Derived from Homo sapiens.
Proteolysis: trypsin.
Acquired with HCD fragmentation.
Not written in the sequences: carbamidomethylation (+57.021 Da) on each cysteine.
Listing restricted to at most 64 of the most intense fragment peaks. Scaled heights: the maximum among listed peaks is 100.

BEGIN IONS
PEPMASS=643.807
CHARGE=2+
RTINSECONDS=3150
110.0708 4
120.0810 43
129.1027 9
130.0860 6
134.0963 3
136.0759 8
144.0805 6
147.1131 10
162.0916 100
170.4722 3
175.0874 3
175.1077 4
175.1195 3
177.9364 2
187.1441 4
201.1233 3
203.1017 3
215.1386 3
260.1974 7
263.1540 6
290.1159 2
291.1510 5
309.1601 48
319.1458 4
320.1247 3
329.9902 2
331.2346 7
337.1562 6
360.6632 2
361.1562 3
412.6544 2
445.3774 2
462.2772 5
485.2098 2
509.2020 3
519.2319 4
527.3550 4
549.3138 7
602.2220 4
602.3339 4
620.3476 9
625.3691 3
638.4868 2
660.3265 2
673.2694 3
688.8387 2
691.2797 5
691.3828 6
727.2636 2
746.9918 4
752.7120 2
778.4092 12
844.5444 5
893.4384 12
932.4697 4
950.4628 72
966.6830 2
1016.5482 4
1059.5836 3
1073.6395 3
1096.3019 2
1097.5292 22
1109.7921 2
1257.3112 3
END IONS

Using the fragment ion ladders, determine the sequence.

Precursor at m/z 643.807 and 2+, hence neutral mass 1285.599 Da.

The y-ion series, read from the C-terminus, with a start of 19.018 (water plus a proton):
y1 147.1131: +128.0953 = K
y2 260.1974: +113.0843 = L/I
y3 331.2346: +71.0372 = A
y4 462.2772: +131.0426 = M
y5 549.3138: +87.0366 = S
y6 620.3476: +71.0338 = A
y7 691.3828: +71.0352 = A
y8 778.4092: +87.0264 = S
y9 893.4384: +115.0292 = D
y10 950.4628: +57.0244 = G
y11 1097.5292: +147.0664 = F
From the final y ion to the whole peptide (MH+): 189.08 = F with the terminal +42.01

Reading from the N-terminal end, the b series starts at a proton (1.007):
b 337.1562: +336.1489 = a gap, not read here
b 509.2020: +172.0458 = a gap consistent with D + G

Matched to (ac)-FFGDSAASMAIK, 1285.601 Da calc. The ladders do not distinguish L from I.

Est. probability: 0.99
Labelled peaks:
147.1131: y1
260.1974: y2
331.2346: y3
462.2772: y4
549.3138: y5
620.3476: y6
691.3828: y7
778.4092: y8
893.4384: y9
950.4628: y10
1097.5292: y11
337.1562: b2
509.2020: b4
129.1027: y1-H2O
130.0860: y1-NH3
602.3339: y6-H2O
319.1458: b2-H2O
162.0916: a1
309.1601: a2
290.1159: ASM internal
320.1247: FGD internal
361.1562: AASM internal
120.0810: F immonium